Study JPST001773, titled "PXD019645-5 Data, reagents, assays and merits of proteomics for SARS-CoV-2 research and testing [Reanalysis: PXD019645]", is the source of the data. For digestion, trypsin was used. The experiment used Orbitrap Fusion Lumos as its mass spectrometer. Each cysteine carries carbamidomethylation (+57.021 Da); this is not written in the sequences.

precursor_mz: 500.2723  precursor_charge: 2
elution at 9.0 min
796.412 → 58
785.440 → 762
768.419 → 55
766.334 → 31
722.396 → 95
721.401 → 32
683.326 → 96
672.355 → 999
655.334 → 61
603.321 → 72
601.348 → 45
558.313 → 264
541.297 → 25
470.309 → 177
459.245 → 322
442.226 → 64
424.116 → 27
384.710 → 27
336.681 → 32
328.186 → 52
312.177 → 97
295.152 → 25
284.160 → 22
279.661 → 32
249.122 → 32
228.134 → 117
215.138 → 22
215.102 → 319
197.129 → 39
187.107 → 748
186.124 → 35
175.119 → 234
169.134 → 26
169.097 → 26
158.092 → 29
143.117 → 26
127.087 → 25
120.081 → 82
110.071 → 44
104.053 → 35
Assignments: 672.355 [y5], 785.440 [y6], 187.107 [a2], 459.245 [y3], 215.102 [b2], 558.313 [y4], 175.119 [y1], 228.134 [internal-IN], 312.177 [y2], 120.081 [imm(F)], 442.226 [b4], 655.334 [y5-NH3], 768.419 [y6-NH3], 328.186 [b3], 110.071 [imm(H)], 336.681 [y5++], 279.661 [y4++], 158.092 [y1-NH3], 384.710 [y6-NH3++], 295.152 [y2-NH3], 541.297 [b5]
Top candidate: DVINVFHR
Certainty: 0.99
Molecular formula: C45H70N14O12; Precursor error: +0.3 ppm; Observed mass: 998.530 Da; Order not fixed by the main ion series: D1-V2